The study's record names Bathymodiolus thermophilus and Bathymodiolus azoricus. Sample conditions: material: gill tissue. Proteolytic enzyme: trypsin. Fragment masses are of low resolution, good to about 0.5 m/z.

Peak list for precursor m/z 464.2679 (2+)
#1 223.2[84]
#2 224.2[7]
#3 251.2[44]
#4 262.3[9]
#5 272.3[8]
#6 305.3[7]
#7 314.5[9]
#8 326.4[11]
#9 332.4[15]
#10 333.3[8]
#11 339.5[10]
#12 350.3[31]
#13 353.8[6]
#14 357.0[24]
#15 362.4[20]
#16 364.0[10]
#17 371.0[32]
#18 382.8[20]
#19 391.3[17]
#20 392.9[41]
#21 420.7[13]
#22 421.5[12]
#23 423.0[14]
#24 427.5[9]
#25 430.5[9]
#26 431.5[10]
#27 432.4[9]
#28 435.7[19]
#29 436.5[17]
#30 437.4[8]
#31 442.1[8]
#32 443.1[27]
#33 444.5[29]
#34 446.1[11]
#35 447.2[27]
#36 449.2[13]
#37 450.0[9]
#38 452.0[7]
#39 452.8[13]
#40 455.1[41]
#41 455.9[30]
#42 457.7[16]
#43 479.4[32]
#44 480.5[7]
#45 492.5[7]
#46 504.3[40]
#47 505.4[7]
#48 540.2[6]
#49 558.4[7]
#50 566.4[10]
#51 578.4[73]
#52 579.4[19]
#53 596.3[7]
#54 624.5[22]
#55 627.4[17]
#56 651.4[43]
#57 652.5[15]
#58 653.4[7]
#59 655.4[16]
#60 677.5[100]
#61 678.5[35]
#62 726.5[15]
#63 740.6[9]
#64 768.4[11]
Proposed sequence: SYVVFGKK
Confidence: 99%
Formula: C45H70N10O11; Bonds covered: 5 of 7; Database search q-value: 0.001; Measured neutral mass: 926.521 Da
Annotated peaks: y3 = 332.4, y4 = 479.4, y5 = 578.4, y6 = 677.5, y6++ = 339.5, b2 = 251.2, b3 = 350.3, b5 = 596.3, b6 = 653.4, a2 = 223.2, parent-H2O++ = 455.1, y4 13C = 480.5, y5 13C = 579.4, y6 13C = 678.5